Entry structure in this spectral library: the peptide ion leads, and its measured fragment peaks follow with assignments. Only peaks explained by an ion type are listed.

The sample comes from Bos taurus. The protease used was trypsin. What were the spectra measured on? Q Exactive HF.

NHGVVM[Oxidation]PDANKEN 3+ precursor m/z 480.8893
110.072 | 17 = imm H
213.086 | 34 = internal PD
252.110 | 13 = b2
309.133 | 14 = b3
390.194 | 12 = y3
394.179 | 21 = y7++
408.195 | 42 = b4
507.268 | 100 = b5
575.273 | 14 = y5
654.308 | 22 = b6
787.354 | 34 = y7
Chance of being right: 99%